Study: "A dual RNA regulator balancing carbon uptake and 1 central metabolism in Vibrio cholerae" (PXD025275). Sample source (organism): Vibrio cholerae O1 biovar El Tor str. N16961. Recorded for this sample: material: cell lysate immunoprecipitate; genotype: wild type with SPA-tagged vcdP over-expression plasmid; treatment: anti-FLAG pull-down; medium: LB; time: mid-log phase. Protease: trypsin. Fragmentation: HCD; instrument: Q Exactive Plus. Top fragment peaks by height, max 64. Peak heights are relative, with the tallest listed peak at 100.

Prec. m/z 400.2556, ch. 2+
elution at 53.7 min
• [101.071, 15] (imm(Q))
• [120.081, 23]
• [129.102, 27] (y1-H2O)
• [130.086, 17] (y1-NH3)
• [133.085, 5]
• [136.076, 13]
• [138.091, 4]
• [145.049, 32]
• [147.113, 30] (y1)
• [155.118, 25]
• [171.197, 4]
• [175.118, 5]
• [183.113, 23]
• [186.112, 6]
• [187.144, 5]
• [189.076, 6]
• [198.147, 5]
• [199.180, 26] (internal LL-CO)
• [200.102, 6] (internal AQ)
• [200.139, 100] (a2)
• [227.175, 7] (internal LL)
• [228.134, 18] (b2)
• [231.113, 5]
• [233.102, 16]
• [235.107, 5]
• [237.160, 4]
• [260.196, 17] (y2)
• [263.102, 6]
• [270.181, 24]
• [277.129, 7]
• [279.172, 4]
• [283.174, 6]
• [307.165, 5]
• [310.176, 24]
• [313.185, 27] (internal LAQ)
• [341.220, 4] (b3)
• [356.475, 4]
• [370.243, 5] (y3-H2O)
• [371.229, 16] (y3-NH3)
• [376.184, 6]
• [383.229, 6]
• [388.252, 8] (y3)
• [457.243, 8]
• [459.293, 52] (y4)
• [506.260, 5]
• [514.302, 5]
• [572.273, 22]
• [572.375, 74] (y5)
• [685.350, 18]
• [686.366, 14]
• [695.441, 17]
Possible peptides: {"NLLAQLK": "near certain, 99%"}
Modifications: none
Molecular formula: C36H66N10O10
Monoisotopic mass: 798.4963 Da
Explained intensity: 55%
Protein's organism: Vibrio cholerae
Residues whose order the peaks leave open: N1-L2